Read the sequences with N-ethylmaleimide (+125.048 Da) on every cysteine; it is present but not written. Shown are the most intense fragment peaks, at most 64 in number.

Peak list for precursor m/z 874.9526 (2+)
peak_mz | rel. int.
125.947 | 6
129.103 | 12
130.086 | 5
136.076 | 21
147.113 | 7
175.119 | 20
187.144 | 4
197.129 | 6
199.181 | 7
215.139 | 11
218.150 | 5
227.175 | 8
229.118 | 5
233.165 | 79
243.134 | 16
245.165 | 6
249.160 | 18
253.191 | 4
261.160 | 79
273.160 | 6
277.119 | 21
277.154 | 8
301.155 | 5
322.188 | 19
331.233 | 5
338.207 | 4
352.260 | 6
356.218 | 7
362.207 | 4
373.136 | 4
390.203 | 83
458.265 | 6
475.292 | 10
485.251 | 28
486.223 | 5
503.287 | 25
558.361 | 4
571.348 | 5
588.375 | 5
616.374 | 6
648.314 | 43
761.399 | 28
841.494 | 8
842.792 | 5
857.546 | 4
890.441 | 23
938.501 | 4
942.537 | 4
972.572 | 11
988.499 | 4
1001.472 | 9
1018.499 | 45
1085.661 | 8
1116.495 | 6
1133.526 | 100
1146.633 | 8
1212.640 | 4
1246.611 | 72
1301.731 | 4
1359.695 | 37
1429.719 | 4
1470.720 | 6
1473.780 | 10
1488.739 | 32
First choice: LFELLDQEIYYFR 99%
PTMs: none; Calculated monoisotopic mass: 1747.8821 Da; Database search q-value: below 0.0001; Protein match: Chromatin-remodeling complex ATPase chain Iswi (Iswi, Q24368); Species: Drosophila melanogaster
Fragment matches:
mz,ion
175.119,y1
322.188,y2
485.251,y3
648.314,y4
761.399,y5
890.441,y6
1018.499,y7
1133.526,y8
1246.611,y9
1359.695,y10
1488.739,y11
261.160,b2
390.203,b3
503.287,b4
616.374,b5
988.499,b8
1001.472,y7-17
1116.495,y8-17
1470.720,y11-18
233.165,a2
362.207,a3
475.292,a4
588.375,a5
199.181,int. LL-28
215.139,int. EL-28
227.175,int. LL
229.118,int. LD
243.134,int. EL
249.160,int. IY-28
277.119,int. FE
277.154,int. IY
338.207,int. ELL-18
356.218,int. ELL
373.136,int. DQE
486.223,int. LDQE
136.076,imm(Y)

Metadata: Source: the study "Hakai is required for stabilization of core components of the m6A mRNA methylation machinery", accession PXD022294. organism=Drosophila melanogaster. Sample conditions: strain: S2R+; material: cells; genotype: control knockdown (lacZ dsRNA). Protein cleavage by trypsin. Note that the data were acquired on Q Exactive Plus with HCD fragmentation.